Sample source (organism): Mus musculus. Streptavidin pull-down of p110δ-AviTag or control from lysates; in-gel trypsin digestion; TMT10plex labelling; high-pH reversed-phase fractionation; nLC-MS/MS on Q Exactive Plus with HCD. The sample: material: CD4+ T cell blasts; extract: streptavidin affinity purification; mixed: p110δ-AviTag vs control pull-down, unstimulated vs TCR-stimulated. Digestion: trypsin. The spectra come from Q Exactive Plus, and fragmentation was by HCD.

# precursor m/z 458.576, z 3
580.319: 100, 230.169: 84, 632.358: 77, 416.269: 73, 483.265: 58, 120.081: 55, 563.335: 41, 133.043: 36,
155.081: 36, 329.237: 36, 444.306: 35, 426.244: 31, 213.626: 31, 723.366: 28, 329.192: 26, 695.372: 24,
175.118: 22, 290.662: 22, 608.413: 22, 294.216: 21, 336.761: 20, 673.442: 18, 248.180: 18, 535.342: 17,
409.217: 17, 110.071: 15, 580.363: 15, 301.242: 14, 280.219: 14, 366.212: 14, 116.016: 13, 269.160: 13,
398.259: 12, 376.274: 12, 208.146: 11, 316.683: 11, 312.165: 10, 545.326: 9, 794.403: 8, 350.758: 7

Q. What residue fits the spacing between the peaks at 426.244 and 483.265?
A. The observed gap, 57.021, agrees with the residue mass of glycine (G), 57.021.

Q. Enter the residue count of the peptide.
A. Residue count: 11.

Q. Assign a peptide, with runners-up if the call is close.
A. [+229.1629]-VSFC[+57.0215]APGPPGR (99%)

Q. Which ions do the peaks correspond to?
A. 175.12 (y1+ +R); 329.19 (y3+ +PG); 426.24 (y4+ +P); 213.63 (y4++); 483.27 (y5+ +G); 580.32 (y6+ +P); 290.66 (y6++); 329.24 (b1+ +[+229.1629]-V); 416.27 (b2+ +S); 563.34 (b3+ +F); 723.37 (b4+ +C[+57.0215]); 794.40 (b5+ +A); 312.17 (y3-NH3+); 409.22 (y4-NH3+); 398.26 (b2-H2O+); 545.33 (b3-H2O+); 301.24 (a1+); 535.34 (a3+); 695.37 (a4+); 155.08 (internal PG); 120.08 (imm(F)); 133.04 (imm(C(cam))); 230.17 (intact tag)

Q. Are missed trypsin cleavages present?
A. There are none.

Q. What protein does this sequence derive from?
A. Ribonucleoprotein PTB-binding 1 (Raver1, Q9CW46), residues 294 to 304; it is shared, with other genes numbering 1.